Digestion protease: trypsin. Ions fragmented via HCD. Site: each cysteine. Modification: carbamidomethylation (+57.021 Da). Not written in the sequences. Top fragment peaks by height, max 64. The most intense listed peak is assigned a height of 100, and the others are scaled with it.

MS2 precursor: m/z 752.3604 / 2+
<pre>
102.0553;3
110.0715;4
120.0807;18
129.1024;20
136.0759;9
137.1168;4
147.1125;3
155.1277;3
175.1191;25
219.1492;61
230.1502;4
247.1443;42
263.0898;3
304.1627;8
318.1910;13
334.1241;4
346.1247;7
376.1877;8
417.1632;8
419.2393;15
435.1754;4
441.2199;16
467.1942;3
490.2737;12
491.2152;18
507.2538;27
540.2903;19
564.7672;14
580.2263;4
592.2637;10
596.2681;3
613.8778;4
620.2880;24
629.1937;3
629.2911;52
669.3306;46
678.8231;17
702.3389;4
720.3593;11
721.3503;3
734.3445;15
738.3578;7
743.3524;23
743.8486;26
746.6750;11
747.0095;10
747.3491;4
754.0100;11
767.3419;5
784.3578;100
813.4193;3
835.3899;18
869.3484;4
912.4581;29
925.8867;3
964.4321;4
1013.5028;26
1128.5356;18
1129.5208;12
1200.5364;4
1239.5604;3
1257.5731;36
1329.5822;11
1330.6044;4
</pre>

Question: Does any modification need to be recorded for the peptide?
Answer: Yes, list deamidation on N7.

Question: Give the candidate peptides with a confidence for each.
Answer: FVEDTKN[Deamidated]EVHER
Reliability: 99%

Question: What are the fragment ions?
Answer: imm. E (102.06), imm. H (110.07), imm. F (120.08), y(1) (175.12), a(2) (219.15), internal TK (230.15), b(2) (247.14), y(2) (304.16), internal EDT (346.12), b(3) (376.19), y(3) (441.22), b(4) (491.22), y(8)^2 (507.25), y(4) (540.29), y(9)^2 (564.77), b(5) (592.26), y(10)-H2O^2 (620.29), y(10)^2 (629.29), y(5) (669.33), y(11)^2 (678.82), b(6)-H2O (702.34), b(6) (720.36), prec-H2O^2 (743.35), prec-NH3^2 (743.85), y(6)-NH3 (767.34), y(6) (784.36), b(7) (835.39), y(7) (912.46), b(8) (964.43), y(8) (1013.50), y(9) (1128.54), y(10)-H2O (1239.56), y(10) (1257.57), b(11) (1329.58)

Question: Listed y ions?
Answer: y1, y2, y3, y4, y5, y6, y7, y8, y9, y10 and y11.

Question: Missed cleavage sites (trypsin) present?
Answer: The enzyme failed to cut after K6, giving a count of 1.